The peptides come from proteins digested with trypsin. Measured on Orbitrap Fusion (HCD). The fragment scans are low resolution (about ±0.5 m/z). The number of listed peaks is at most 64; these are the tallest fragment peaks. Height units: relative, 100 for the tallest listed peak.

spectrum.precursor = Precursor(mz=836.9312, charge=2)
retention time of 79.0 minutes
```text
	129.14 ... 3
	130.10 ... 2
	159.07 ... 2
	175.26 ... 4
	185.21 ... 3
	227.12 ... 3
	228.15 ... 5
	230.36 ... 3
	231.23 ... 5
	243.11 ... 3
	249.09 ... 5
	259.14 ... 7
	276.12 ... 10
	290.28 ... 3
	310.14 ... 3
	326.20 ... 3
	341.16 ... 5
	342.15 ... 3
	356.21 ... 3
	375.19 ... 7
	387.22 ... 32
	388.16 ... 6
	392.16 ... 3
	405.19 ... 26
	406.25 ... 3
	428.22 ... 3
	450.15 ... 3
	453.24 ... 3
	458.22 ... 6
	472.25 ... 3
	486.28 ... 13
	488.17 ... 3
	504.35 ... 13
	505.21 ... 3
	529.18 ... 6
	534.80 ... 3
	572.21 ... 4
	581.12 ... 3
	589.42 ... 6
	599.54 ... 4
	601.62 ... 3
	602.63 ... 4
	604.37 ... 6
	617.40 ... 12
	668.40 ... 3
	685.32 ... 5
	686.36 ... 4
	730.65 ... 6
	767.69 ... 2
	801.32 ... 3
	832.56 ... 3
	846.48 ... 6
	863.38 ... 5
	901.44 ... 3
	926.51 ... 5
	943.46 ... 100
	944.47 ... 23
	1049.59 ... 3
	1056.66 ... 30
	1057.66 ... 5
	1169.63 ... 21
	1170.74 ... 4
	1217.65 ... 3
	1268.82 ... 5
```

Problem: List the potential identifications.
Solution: EFQVLLPANELEDR
Probability: 0.99

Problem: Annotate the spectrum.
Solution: 943.46 (y8), 387.22 (b3-H2O), 1056.66 (y9), 405.19 (b3), 944.47 (y8 isotope), 1169.63 (y10), 486.28 (b4-H2O), 504.35 (b4), 617.40 (b5), 259.14 (b2-H2O), 730.65 (b6), 589.42 (a5), 846.48 (y7), 249.09 (a2), 1057.66 (y9 isotope), 1268.82 (y11), 926.51 (y8-NH3), 1170.74 (y10 isotope), 175.26 (y1), 505.21 (b4 isotope), 290.28 (y2), 406.25 (b3 isotope)

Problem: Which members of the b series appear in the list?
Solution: b3, b4, b5 and b6.

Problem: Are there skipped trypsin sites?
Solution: Missed cleavages: none.